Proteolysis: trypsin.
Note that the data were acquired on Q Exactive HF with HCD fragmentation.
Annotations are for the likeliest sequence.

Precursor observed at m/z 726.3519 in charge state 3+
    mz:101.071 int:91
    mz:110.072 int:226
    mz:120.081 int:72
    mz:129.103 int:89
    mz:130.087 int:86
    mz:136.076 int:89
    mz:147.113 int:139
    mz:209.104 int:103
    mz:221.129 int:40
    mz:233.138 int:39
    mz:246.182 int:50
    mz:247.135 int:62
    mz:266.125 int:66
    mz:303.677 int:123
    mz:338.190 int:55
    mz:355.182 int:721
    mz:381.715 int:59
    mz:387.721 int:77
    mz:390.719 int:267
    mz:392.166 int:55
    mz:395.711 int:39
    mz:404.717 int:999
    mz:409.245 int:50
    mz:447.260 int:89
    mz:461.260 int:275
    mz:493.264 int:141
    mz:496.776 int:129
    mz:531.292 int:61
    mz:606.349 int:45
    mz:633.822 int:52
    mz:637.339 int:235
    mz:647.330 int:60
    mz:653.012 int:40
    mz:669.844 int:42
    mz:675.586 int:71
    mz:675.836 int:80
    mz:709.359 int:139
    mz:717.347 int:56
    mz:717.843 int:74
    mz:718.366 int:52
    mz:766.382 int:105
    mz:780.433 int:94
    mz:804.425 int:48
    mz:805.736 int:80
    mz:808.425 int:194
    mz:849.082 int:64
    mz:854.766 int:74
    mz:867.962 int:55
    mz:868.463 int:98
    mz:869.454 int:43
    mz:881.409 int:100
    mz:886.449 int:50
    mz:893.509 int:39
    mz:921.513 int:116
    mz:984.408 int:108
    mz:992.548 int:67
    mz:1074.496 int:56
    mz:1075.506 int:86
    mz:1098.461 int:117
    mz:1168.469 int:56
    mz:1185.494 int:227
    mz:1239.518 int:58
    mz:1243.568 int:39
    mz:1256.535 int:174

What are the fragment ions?
* 147.113 = y1
* 246.182 = y2
* 409.245 = y3
* 637.339 = y5
* 766.382 = y6
* 881.409 = y7
* 1098.461 = y9
* 1185.494 = y10
* 1256.535 = y11
* 493.264 = b4
* 247.135 = b4^2
* 606.349 = b5
* 303.677 = b5^2
* 709.359 = b6
* 355.182 = b6^2
* 808.425 = b7
* 404.717 = b7^2
* 921.513 = b8
* 461.260 = b8^2
* 992.548 = b9
* 496.776 = b9^2
* 129.103 = y1-H2O
* 130.087 = y1-NH3
* 1168.469 = y10-NH3
* 338.190 = b3-H2O
* 395.711 = b7-H2O^2
* 531.292 = b10-H2O^2
* 780.433 = a7
* 209.104 = internal AH
* 392.166 = internal PMY
* 101.071 = imm. Q
* 110.072 = imm. H
* 136.076 = imm. Y

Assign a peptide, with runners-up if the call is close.
- RQAHLCVLASNCDEPMYVK (confidence 99%)